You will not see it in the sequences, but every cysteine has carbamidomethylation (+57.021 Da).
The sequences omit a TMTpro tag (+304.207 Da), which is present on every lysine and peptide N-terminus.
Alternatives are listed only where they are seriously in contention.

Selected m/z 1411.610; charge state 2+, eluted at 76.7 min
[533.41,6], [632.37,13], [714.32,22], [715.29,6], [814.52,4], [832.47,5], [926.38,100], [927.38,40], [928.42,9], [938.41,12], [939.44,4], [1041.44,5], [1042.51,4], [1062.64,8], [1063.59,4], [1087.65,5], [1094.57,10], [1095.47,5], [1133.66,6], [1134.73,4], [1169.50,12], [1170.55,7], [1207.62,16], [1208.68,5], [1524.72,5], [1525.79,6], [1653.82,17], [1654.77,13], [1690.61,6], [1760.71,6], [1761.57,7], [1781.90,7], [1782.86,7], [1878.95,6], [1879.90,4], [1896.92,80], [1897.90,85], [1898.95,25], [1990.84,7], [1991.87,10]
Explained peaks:
  714.32 y5
  926.38 y7 +PD
  1041.44 y8 +D
  1169.50 y10 +GA
  1760.71 y15
  1990.84 y17 +TE
  533.41 b2 +EV
  632.37 b3 +V
  832.47 b5 +SL
  1062.64 b7 +TE
  1133.66 b8 +A
  1524.72 b11 +CCA
  1653.82 b12 +E
  1781.90 b14 +GA
  1896.92 b15 +D
  1094.57 y9-H2O
  814.52 b5-H2O
  1878.95 b15-H2O
  715.29 y5 13C
  927.38 y7 13C
  1042.51 y8 13C
  1063.59 b7 13C
  1134.73 b8 13C
  1170.55 y10 13C
  1654.77 b12 13C
  1761.57 y15 13C
  1782.86 b14 13C
  1897.90 b15 13C
  1991.87 y17 13C
Possible identities:
1. EVVSLTEACCAEGADPDCYDTR | fairly high, 90%
Intensity explained: 84% | Backbone bonds with an ion: 10 of 21 | Protein match: Vitamin D-binding protein (GC, F6WR51) | Location: 82-103 | Species: Macaca mulatta | Neutral mass: 2821.205 Da | Stretches of unproven order: E1-V2, S4-L5, T6-E7, C9-A11, G13-A14, P16-D17, C18-R22

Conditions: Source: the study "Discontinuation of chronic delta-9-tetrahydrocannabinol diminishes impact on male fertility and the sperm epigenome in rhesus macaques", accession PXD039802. This sample is of Macaca mulatta origin. Conditions of this sample: run type: fraction series; material: seminal fluid; mixed conditions: pre-THC, moderate THC, heavy THC and post-discontinuation samples plus pooled reference. The digestion used trypsin. Recorded on Orbitrap Fusion. MS2 resolution: low (0.5 m/z tolerance).